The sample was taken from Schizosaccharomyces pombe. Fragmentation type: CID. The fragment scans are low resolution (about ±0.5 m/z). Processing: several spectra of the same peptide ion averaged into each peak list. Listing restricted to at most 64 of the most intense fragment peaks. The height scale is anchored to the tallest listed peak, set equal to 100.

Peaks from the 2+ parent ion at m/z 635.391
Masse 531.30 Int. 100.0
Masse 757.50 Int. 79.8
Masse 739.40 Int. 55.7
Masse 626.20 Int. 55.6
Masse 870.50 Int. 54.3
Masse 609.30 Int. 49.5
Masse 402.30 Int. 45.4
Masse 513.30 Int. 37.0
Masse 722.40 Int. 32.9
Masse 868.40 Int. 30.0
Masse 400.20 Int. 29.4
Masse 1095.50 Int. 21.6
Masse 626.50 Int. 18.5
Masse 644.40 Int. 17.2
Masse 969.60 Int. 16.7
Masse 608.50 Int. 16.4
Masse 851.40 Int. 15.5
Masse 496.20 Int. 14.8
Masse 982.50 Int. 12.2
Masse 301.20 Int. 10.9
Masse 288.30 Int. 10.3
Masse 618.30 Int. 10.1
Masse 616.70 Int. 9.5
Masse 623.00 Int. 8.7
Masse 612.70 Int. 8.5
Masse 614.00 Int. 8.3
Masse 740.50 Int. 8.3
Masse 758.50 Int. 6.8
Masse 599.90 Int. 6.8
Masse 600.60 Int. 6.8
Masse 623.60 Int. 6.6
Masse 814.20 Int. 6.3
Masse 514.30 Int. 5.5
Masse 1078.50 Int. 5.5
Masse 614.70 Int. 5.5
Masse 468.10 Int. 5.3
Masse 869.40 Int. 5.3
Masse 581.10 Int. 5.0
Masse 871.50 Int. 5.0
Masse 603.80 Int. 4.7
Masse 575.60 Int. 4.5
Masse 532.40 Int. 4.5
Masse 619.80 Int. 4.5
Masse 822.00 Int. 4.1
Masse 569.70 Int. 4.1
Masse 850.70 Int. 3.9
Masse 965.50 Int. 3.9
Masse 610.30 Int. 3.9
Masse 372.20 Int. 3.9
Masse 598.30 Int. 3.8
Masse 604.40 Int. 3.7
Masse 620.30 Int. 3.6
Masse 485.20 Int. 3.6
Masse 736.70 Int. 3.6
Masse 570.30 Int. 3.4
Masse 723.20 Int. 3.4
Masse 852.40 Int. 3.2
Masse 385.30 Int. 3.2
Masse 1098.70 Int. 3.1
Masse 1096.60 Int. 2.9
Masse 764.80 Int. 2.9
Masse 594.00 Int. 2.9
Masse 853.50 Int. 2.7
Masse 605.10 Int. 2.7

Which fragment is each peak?
a3 372.20 | b3 400.20 | a4 485.20 | b4-NH3 496.20 | b4 513.30 | y4 531.30 | y4+i 532.40 | b5-H2O 608.50 | precursor-H2O²⁺ 626.20 | y5 644.40 | b6-NH3 722.40 | b6 739.40 | b6+i 740.50 | y6 757.50 | y6+i 758.50 | y7 870.50 | y7+i 871.50 | b9 1095.50 | b9+i 1096.60

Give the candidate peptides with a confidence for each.
1. KRDLLLARER: 0.99

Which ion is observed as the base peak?
m/z 531.30 is y4: the last 4 residues (ARER), charge 1+.